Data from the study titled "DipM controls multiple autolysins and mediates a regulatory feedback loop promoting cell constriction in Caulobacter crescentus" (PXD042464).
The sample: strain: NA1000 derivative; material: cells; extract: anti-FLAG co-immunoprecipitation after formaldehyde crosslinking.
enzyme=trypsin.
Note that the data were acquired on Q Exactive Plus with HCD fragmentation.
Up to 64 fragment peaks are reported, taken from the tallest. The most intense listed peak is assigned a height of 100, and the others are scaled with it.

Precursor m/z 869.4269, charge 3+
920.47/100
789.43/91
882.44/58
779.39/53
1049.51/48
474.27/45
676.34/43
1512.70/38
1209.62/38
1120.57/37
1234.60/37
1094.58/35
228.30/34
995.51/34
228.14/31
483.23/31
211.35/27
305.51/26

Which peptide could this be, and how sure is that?
RGGPDATINIVDYNAEMIMAGIER
Posterior probability: 0.99

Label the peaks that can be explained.
int(IN): 228.14
y4: 474.27
b5: 483.23
y6: 676.34
b15 2+: 779.39
y7: 789.43
b9: 882.44
y8: 920.47
b10: 995.51
y9: 1049.51
b11: 1094.58
y10: 1120.57
b12: 1209.62
y11: 1234.60
y13: 1512.70

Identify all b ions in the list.
b5, b9, b10, b11, b12 and b15.

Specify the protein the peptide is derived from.
Ubiquinone/menaquinone biosynthesis C-methyltransferase UbiE (ubiE, B8GVY5), residues 89 to 112.